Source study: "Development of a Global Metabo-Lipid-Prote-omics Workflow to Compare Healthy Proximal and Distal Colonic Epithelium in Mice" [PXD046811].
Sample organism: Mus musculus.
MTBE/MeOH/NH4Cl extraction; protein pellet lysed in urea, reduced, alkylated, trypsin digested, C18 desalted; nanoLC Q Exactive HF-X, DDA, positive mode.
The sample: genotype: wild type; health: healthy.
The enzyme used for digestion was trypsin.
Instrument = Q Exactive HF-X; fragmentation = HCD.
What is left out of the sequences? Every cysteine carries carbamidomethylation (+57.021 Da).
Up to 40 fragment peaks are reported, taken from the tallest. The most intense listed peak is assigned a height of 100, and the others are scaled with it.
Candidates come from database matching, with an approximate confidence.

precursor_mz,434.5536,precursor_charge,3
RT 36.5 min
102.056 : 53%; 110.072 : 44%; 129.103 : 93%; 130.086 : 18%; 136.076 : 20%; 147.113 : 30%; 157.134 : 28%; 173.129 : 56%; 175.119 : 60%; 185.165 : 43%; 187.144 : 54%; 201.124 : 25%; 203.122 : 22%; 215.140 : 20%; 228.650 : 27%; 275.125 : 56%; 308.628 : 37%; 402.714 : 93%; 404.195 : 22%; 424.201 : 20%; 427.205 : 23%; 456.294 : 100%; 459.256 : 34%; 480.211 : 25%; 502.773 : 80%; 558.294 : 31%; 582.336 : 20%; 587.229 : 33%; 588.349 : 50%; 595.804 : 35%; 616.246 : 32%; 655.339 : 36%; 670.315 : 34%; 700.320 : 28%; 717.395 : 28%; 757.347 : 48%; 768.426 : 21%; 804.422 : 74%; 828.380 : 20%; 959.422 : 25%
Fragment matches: y1 at 175.12 | y3 at 427.21 | y4 at 587.23 | y5 at 700.32 | y6 at 828.38 | y7 at 959.42 | y7 2+ at 480.21 | H immonium at 110.07
Sequence: KTIMQLCHDR
Assignment confidence: firm
Mods: only the fixed ones
Error: +0.7 ppm
Bond coverage: 6 of 9
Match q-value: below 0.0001
Source protein: DNA-directed RNA polymerases I, II, and III subunit RPABC1 (Polr2e, Q80UW8)
Protein positions: 15-24
Protein's organism: Mus musculus
Precursor neutral mass: 1300.639 Da
Order not fixed by the main ion series: K1-I3, H8-D9